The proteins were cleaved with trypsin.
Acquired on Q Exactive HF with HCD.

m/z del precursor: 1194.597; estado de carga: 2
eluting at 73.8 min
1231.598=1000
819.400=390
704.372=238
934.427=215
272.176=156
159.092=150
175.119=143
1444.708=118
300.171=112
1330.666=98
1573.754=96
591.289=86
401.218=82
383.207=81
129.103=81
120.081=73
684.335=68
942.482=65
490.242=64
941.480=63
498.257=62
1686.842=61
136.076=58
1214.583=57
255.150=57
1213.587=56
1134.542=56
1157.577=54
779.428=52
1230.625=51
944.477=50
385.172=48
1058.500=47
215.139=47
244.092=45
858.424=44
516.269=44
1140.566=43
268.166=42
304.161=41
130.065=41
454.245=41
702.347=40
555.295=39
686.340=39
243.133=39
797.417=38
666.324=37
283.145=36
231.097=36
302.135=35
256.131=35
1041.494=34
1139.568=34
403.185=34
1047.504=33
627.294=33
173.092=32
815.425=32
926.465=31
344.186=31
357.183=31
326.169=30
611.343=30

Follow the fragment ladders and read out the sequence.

With m/z 1194.597 and charge 2+, the precursor has a neutral mass of 2387.179 Da.

y-ion ladder, read starting at the C-terminus, from H2O plus a proton (19.018):
y1 175.119: +156.101 = R
y2 304.161: +129.042 = E
y3 490.242: +186.081 = W
y4 591.289: +101.047 = T
y5 704.372: +113.083 = L/I
y6 819.400: +115.028 = D
y7 934.427: +115.027 = possibly D
y8 1047.504: +113.077 = L/I
y9 1134.542: +87.038 = S
y10 1231.598: +97.056 = P
y11 1330.666: +99.068 = V
y12 1444.708: +114.042 = N
y13 1573.754: +129.046 = E
y14 1686.842: +113.088 = L/I
What remains between the final y ion and the whole peptide (MH+)? 701.34 = residues left unassigned

Beginning at a proton (1.007), read the b ions from the N-terminus:
b2 300.171: +299.164 = a mass that would fit L/I + W
b3 401.218: +101.047 = T
b(n) 702.347: +301.129 = residues left unassigned
b(n) 815.425: +113.078 = L/I
b(n) 944.477: +129.052 = E
b(n) 1157.577: +213.100 = a mass that would fit N + V

What the steps support is (299.164 Da)T(301.129 Da)LENVPSL(115.027 Da)DLTWER; they leave the rest open. Each L may be isoleucine.

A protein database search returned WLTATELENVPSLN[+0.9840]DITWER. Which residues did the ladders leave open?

WL accounts for the 299.164 gap (calc. 299.163).
ATE accounts for the 301.129 gap (calc. 301.127).
N[+0.9840] accounts for the 115.027 gap (calc. 115.027).
Its calculated mass is 2387.165 Da, and the precursor gives 2387.179.

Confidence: confident
Peak labels: 1231.60 y10 | 819.40 y6 | 704.37 y5 | 934.43 y7 | 272.18 a2 | 159.09 W immonium | 175.12 y1 | 1444.71 y12 | 300.17 b2 | 1330.67 y11 | 1573.75 y13 | 591.29 y4 | 401.22 b3 | 383.21 b3-H2O | 684.34 b6-H2O | 490.24 y3 | 1686.84 y14 | 1214.58 y10-H2O+i | 1213.59 y10-H2O | 1134.54 y9 | 1157.58 b10 | 944.48 b8 | 215.14 int. LT | 244.09 int. EN | 1140.57 b10-NH3 | 304.16 y2 | 454.25 b4-H2O | 702.35 b6 | 555.30 b5-H2O | 243.13 int. EL | 797.42 b7-H2O | 231.10 int. TE | 302.14 int. ATE | 1041.49 b9-NH3 | 1139.57 b10-H2O | 403.19 int. TATE | 1047.50 y8 | 173.09 int. TA | 815.43 b7 | 926.47 b8-H2O